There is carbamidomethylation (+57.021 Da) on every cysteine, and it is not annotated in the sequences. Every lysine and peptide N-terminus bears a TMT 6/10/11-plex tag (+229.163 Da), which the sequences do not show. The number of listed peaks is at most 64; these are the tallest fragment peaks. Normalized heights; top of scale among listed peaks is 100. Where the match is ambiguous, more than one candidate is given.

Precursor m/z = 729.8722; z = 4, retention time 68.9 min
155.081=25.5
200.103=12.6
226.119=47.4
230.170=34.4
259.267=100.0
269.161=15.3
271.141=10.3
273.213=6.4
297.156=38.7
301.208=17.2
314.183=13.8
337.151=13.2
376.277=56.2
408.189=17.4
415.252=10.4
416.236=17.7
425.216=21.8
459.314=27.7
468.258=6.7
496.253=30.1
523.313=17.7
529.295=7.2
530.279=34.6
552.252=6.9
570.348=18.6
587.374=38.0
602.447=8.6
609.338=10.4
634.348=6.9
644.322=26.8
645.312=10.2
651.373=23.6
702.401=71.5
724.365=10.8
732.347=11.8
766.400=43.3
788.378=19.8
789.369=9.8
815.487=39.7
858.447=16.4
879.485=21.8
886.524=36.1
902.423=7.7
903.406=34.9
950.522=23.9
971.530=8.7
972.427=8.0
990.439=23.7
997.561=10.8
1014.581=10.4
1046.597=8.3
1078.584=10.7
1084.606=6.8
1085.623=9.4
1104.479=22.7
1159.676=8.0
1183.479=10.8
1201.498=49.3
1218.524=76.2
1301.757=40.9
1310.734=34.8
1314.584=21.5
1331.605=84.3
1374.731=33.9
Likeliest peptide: AN(deam)NNSGNSNNLLVPGAAQAIDQM(ox)K, 0.50; ANN(deam)NSGNSNNLLVPGAAQAIDQM(ox)K, 0.30; ANNN(deam)SGNSNNLLVPGAAQAIDQM(ox)K, 0.10
The site of the modification is ambiguous.
Source protein: Small, acid-soluble spore protein A (sspA, P04831); Neutral mass: 2915.460 Da
Annotation (best match):
155.081=25.5 [?]
200.103=12.6 [int GAA]
226.119=47.4 [int PGA]
230.170=34.4 [cleaved tag]
259.267=100.0 [?]
269.161=15.3 [?]
271.141=10.3 [int AAQ]
273.213=6.4 [a(1)]
297.156=38.7 [int PGAA]
301.208=17.2 [b(1)]
314.183=13.8 [?]
337.151=13.2 [?]
376.277=56.2 [y(1)]
408.189=17.4 [?]
415.252=10.4 [?]
416.236=17.7 [b(2)]
425.216=21.8 [int PGAAQ]
459.314=27.7 [y(2)-CH4SO]
468.258=6.7 [?]
496.253=30.1 [int PGAAQA]
523.313=17.7 [y(2)]
529.295=7.2 [?]
530.279=34.6 [b(3)]
552.252=6.9 [?]
570.348=18.6 [?]
587.374=38.0 [y(3)-CH4SO]
602.447=8.6 [?]
609.338=10.4 [?]
634.348=6.9 [y(3)-NH3]
644.322=26.8 [b(4)]
645.312=10.2 [?]
651.373=23.6 [y(3)]
702.401=71.5 [y(4)-CH4SO]
724.365=10.8 [?]
732.347=11.8 [?]
766.400=43.3 [y(4)]
788.378=19.8 [b(6)]
789.369=9.8 [?]
815.487=39.7 [y(5)-CH4SO]
858.447=16.4 [?]
879.485=21.8 [y(5)]
886.524=36.1 [y(6)-CH4SO]
902.423=7.7 [b(7)]
903.406=34.9 [?]
950.522=23.9 [y(6)]
971.530=8.7 [?]
972.427=8.0 [b(8)-NH3]
990.439=23.7 [?]
997.561=10.8 [?]
1014.581=10.4 [y(7)-CH4SO]
1046.597=8.3 [?]
1078.584=10.7 [y(7)]
1084.606=6.8 [?]
1085.623=9.4 [y(8)-CH4SO]
1104.479=22.7 [?]
1159.676=8.0 [?]
1183.479=10.8 [?]
1201.498=49.3 [?]
1218.524=76.2 [?]
1301.757=40.9 [?]
1310.734=34.8 [y(11)-CH4SO]
1314.584=21.5 [?]
1331.605=84.3 [?]
1374.731=33.9 [y(11)]

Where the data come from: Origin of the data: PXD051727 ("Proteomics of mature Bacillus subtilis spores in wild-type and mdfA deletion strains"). The specimen is from Bacillus subtilis PY79. Conditions of this sample: strain: PY79; material: mature spores; extract: high pH reversed-phase peptide fraction; fraction: 3. Enzymatic digestion was performed using trypsin. Recorded on Orbitrap Fusion.